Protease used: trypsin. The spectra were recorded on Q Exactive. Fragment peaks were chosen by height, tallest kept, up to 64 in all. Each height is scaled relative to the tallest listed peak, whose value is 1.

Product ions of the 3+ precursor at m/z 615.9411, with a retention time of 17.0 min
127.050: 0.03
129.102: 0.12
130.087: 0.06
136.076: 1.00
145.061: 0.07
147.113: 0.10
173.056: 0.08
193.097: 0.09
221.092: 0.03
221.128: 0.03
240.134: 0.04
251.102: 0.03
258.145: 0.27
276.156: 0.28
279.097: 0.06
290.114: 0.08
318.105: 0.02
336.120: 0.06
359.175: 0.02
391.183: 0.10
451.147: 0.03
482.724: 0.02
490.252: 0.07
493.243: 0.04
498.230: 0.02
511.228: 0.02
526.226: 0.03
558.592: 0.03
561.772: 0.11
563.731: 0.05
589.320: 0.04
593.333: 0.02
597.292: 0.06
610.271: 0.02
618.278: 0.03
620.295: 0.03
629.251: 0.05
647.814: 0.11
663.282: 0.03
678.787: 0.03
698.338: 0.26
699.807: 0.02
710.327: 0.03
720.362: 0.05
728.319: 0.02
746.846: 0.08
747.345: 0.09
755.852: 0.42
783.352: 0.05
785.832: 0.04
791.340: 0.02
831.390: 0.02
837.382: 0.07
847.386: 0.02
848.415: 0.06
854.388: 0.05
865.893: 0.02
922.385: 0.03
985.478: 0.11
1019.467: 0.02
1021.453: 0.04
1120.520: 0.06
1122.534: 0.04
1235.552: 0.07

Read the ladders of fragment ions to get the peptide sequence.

Precursor record: m/z 615.9411 | charge 3+ | neutral mass 1844.801 Da.

y ladder, starting at 19.018 for water plus a proton, read from the C-terminus:
y1 147.113: +128.095 = K
y2 276.156: +129.043 = E
y3 391.183: +115.027 = D
y4 490.252: +99.069 = V
y5 589.320: +99.068 = V
y6 720.362: +131.042 = M
y7 848.415: +128.053 = Q
y8 985.478: +137.063 = H
y9 1122.534: +137.056 = H
MH+ minus the last y ion: 723.27 = a stretch that the mass alone does not identify

From the N-terminus, the b series, with one proton (1.007) as its origin:
b2 173.056: +172.049 = a gap, perhaps D + G
b3 336.120: +163.064 = Y
b4 451.147: +115.027 = D

b 451.147 plus y 1122.534 differs from the neutral mass plus two protons by 273.14 = a stretch that the mass alone does not identify

These singly charged ions give only part of the sequence: [gap 172.049]YD[gap 273.14]HHQMVVDEK.

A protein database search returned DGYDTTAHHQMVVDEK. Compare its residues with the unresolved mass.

DG weighs 172.048, for the gap of 172.049.
TTA weighs 273.132, for the gap of 273.14.
Calculated mass 1844.800 Da; observed 1844.801 Da.

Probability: 0.99
Ions assigned:
| m/z | ion |
|---|---|
| 129.102 | y1-H2O+ |
| 130.087 | y1-NH3+ |
| 136.076 | Imm-Y |
| 145.061 | a2+ |
| 147.113 | y1+ |
| 173.056 | b2+ |
| 193.097 | GY-CO internal |
| 221.092 | GY internal |
| 251.102 | YD-CO internal |
| 258.145 | y2-H2O+ |
| 276.156 | y2+ |
| 279.097 | YD internal |
| 318.105 | b3-H2O+ |
| 336.120 | b3+ |
| 359.175 | QMV internal |
| 391.183 | y3+ |
| 451.147 | b4+ |
| 490.252 | y4+ |
| 493.243 | y8++ |
| 558.592 | y14+++ |
| 561.772 | y9++ |
| 563.731 | b10++ |
| 589.320 | y5+ |
| 597.292 | y10++ |
| 610.271 | parent-NH3+++ |
| 629.251 | b11++ |
| 647.814 | y11++ |
| 678.787 | b12++ |
| 698.338 | y12++ |
| 720.362 | y6+ |
| 728.319 | b13++ |
| 746.846 | y13-H2O++ |
| 747.345 | y13-NH3++ |
| 755.852 | y13++ |
| 785.832 | b14++ |
| 831.390 | y7-NH3+ |
| 837.382 | y14++ |
| 848.415 | y7+ |
| 865.893 | y15++ |
| 985.478 | y8+ |
| 1122.534 | y9+ |